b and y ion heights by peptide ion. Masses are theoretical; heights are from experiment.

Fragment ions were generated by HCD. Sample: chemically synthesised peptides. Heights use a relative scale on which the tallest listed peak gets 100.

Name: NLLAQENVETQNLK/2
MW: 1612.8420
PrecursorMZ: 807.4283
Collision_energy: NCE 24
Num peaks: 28
147.113 7 y1
228.134 72 b2
260.197 6 y2
341.218 100 b3
374.240 14 y3
412.255 34 b4
502.298 10 y4
540.314 11 b5
601.804 9 y10 2+
603.346 26 y5
637.323 7 y11 2+
669.357 12 b6
693.865 33 y12 2+
732.389 40 y6
750.407 4 y13 2+
783.400 4 b7
831.457 15 y7
882.468 10 b8
945.500 37 y8
1011.511 4 b9
1074.543 47 y9
1112.558 2 b10
1202.601 53 y10
1240.617 3 b11
1273.638 97 y11
1354.660 1 b12
1386.722 24 y12
1467.744 3 b13

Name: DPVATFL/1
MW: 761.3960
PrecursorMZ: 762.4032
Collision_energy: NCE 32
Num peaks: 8
213.087 33 b2
279.170 31 y2
312.155 100 b3
380.218 4 y3
383.193 84 b4
451.255 3 y4
484.240 44 b5
631.309 9 b6

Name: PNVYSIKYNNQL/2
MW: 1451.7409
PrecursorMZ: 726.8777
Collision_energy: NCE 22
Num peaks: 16
212.103 70 b2
260.160 10 y2
311.171 100 b3
374.203 10 y3
474.235 40 b4
561.267 20 b5
651.310 20 y5
661.330 80 b11 2+
674.351 50 b6
779.405 40 y6
892.489 20 y7
979.521 50 y8
1079.552 10 b9
1142.584 70 y9
1193.595 10 b10
1241.652 30 y10

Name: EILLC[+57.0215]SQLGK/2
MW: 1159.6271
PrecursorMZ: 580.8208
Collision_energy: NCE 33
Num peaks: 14
147.113 9 y1
204.134 21 y2
243.134 46 b2
317.218 20 y3
346.673 3 y6 2+
356.218 12 b3
403.215 5 y7 2+
445.277 7 y4
459.758 2 y8 2+
532.309 35 y5
692.340 100 y6
805.424 72 y7
918.508 57 y8
1031.592 1 y9

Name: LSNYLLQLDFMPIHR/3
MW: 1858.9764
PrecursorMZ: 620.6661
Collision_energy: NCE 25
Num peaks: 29
175.119 11 y1
201.123 45 b2
261.661 18 y4 2+
312.178 8 y2
315.166 16 b3
327.181 5 y5 2+
400.715 7 y6 2+
425.262 2 y3
458.229 8 y7 2+
478.230 23 b4
514.771 11 y8 2+
522.315 100 y4
578.800 25 y9 2+
591.314 19 b5
635.342 66 y10 2+
653.355 26 y5
691.884 76 y11 2+
704.398 7 b6
773.416 52 y12 2+
800.424 29 y6
830.437 99 y13 2+
832.456 8 b7
873.953 89 y14 2+
915.451 41 y7
1028.535 27 y8
1060.567 11 b9
1156.593 14 y9
1207.636 3 b10
1269.677 5 y10

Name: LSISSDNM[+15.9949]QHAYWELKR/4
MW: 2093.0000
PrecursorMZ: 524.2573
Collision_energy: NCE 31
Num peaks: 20
175.119 20 y1
201.123 63 b2
303.214 2 y2
366.214 3 y5 2+
416.298 12 y3
497.910 8 y11 3+
536.253 7 y12 3+
545.341 10 y4
551.793 4 y8 2+
565.251 19 b10 2+
594.274 24 y14 3+
689.340 4 y10 2+
731.420 14 y5
746.362 29 y11 2+
803.875 35 y12 2+
847.391 45 y13 2+
890.907 100 y14 2+
894.483 13 y6
965.520 10 y7
1102.579 4 y8

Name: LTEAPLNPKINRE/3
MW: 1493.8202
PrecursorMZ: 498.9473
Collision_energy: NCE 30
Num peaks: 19
215.139 22 b2
344.182 2 b3
378.722 5 y6 2+
415.219 2 b4
418.204 5 y3
435.743 12 y7 2+
492.285 4 y8 2+
531.289 9 y4
540.812 100 y9 2+
576.330 63 y10 2+
640.852 53 y11 2+
659.383 2 y5
691.375 49 y12 2+
739.398 2 b7
756.436 35 y6
870.479 10 y7
983.563 3 y8
1080.616 7 y9
1151.653 1 y10

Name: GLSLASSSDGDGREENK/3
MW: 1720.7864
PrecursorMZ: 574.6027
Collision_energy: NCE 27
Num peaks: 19
147.113 1 y1
171.113 11 b2
258.145 12 b3
261.156 4 y2
366.685 2 y6 2+
371.229 2 b4
442.266 2 b5
452.710 4 y8 2+
510.223 2 y9 2+
553.739 6 y10 2+
597.255 15 y11 2+
640.771 63 y12 2+
676.290 100 y13 2+
732.363 4 y6
732.832 24 y14 2+
776.348 71 y15 2+
904.412 5 y8
1019.439 1 y9
1106.471 1 y10

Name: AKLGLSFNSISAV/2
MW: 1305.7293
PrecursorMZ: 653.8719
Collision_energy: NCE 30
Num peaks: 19
118.086 55 y1
189.123 100 y2
200.139 36 b2
276.155 53 y3
313.223 10 b3
370.245 7 b4
416.240 4 b8 2+
459.756 20 b9 2+
483.329 22 b5
516.298 6 b10 2+
559.814 25 b11 2+
570.361 16 b6
595.332 11 b12 2+
717.429 13 b7
831.472 22 b8
918.504 57 b9
1031.588 62 b10
1118.620 40 b11
1189.658 18 b12

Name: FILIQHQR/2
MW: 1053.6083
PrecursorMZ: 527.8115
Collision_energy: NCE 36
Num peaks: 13
175.119 13 y1
261.160 42 b2
284.651 2 y4 2+
303.178 9 y2
341.193 8 y5 2+
374.244 10 b3
397.735 10 y6 2+
440.236 23 y3
454.277 2 y7 2+
568.295 49 y4
681.379 54 y5
794.463 100 y6
907.547 5 y7